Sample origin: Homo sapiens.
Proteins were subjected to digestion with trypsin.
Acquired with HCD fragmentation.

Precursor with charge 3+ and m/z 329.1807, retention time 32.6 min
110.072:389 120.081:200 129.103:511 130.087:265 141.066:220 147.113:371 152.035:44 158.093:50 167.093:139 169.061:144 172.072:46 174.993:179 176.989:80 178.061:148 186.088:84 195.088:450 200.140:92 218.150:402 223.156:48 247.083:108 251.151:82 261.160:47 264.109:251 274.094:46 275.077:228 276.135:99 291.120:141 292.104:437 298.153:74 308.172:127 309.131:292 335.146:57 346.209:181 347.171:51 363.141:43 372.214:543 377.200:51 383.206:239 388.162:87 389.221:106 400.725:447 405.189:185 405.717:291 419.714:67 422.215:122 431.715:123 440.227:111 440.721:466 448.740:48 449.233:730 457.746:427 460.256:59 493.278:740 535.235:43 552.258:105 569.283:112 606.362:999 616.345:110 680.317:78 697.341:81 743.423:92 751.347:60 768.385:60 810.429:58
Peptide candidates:
1. ANGHLFQAK, 99%
Calculated monoisotopic mass: 984.5141 Da; Precursor error: +6.2 ppm; Matched intensity: 67%; Bonds covered: 8 of 8; Taxon: Homo sapiens; Neutral mass: 984.520 Da; Residues the ladder does not order: none
Interpreted peaks: H immonium = 110.072, F immonium = 120.081, y1-H2O = 129.103, y1-NH3 = 130.087, y1 = 147.113, a2 = 158.093, int(GH-CO) = 167.093, b2-NH3 = 169.061, int(NG) = 172.072, b2 = 186.088, int(GH) = 195.088, y2-H2O = 200.140, y2 = 218.150, int(HL-CO) = 223.156, int(HL) = 251.151, int(LF) = 261.160, int(FQ) = 276.135, int(GHL) = 308.172, int(NGH) = 309.131, y3 = 346.209, int(FQA) = 347.171, b4-NH3 = 363.141, y6^2+ = 372.214, int(LFQ) = 389.221, y7^2+ = 400.725, int(NGHL) = 422.215, y8-NH3^2+ = 449.233, y8^2+ = 457.746, int(LFQA) = 460.256, y4 = 493.278, y5 = 606.362, y6 = 743.423, b7-NH3 = 751.347, b7 = 768.385